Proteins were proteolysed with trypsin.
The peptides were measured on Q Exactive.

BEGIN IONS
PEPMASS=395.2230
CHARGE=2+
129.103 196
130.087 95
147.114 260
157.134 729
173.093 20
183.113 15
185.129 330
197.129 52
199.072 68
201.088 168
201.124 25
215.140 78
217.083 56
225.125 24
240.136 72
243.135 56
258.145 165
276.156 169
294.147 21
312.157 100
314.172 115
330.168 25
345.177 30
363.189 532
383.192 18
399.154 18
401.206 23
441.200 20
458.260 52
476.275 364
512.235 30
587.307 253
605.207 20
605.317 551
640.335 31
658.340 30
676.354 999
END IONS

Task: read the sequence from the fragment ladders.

Precursor m/z = 395.2230, charge = 2+, neutral mass = 788.431 Da.

y series, C-terminal residue first, counted from water plus a proton (19.018):
y1 147.114: +128.096 = K
y2 276.156: +129.042 = E
y3 363.189: +87.033 = S
y4 476.275: +113.086 = L/I
y5 605.317: +129.042 = E
y6 676.354: +71.037 = A
Mass difference, last y ion to MH+: 113.08 = L/I

The b ladder begins at 1.007 (a proton) and is read from the N-terminus:
b2 185.129: +184.122 = a gap (could be A + L/I, in either order)
b3 314.172: +129.043 = E

Calculated mass 788.428 Da; matched peptide LAELSEK. The mass differences alone cannot distinguish L from I.

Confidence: 99%
Fragment annotation: 147.114: y1, 276.156: y2, 363.189: y3, 476.275: y4, 605.317: y5, 676.354: y6, 185.129: b2, 314.172: b3, 129.103: y1-H2O, 130.087: y1-NH3, 258.145: y2-H2O, 345.177: y3-H2O, 458.260: y4-H2O, 587.307: y5-H2O, 658.340: y6-H2O, 330.168: y6-NH3++, 157.134: a2, 173.093: AE-CO internal, 183.113: LS-H2O internal, 199.072: SE-H2O internal, 201.088: AE internal, 201.124: LS internal, 215.140: EL-CO internal, 217.083: SE internal, 225.125: EL-H2O internal, 243.135: EL internal, 401.206: AELS internal